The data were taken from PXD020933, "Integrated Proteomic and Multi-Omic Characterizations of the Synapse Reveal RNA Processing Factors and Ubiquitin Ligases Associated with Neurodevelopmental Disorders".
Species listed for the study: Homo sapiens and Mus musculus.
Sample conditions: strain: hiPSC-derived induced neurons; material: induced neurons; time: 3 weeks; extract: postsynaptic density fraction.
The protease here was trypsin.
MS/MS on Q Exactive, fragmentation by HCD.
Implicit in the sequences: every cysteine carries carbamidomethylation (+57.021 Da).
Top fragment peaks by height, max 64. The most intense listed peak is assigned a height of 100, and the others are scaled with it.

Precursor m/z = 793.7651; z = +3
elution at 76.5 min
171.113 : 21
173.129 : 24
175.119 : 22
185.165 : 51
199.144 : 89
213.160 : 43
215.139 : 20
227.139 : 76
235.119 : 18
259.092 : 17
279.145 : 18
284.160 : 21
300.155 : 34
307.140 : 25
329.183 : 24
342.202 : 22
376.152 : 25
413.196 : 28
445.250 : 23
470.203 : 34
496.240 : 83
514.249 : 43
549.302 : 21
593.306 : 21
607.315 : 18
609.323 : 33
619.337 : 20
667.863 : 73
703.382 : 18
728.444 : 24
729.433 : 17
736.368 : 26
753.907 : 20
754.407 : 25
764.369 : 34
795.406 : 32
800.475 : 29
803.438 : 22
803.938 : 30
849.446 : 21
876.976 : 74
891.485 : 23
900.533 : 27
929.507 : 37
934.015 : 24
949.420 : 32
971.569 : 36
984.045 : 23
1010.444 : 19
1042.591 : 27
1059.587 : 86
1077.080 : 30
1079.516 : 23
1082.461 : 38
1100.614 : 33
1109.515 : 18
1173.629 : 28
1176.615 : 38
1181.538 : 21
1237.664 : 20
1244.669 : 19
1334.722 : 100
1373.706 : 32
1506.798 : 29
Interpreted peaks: 175.12 -> y1 +R, 445.25 -> y4 +GVN, 728.44 -> y7 +GII, 900.53 -> y9 +TA, 971.57 -> y10 +A, 1100.61 -> y11 +E, 1237.66 -> y12 +H, 619.34 -> y12 2+, 1334.72 -> y13 +P, 667.86 -> y13 2+, 703.38 -> y14 2+ +A, 1506.80 -> y15 +T, 753.91 -> y15 2+, 803.44 -> y16 2+ +V, 876.98 -> y17 2+ +F, 984.05 -> y19 2+ +TI, 1077.08 -> y21 2+ +GE, 227.14 -> b2 +[Delta:H(2)C(2)]-IS, 284.16 -> b3 +G, 413.20 -> b4 +E, 514.25 -> b5 +T, 496.24 -> b5-H2O, 609.32 -> b6-H2O, 199.14 -> a2, 171.11 -> int GI, 215.14 -> int TI, 235.12 -> int PH, 754.41 -> y15 2+ isotope, 803.94 -> y16 2+ isotope
ID: [Delta:H(2)C(2)]-ISGETIFVTAPHEATAGIIGVNR
Match probability: 0.85
Runners-up: anything else - 0.15
Theoretical neutral mass: 2378.2594 Da; Precursor mass error: +5.9 ppm; Intensity explained: 52%; Backbone bonds with an ion: 16 of 22; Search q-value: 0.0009; Order taken from the database: I1-S2, T15-A16, G17-I19, G20-N22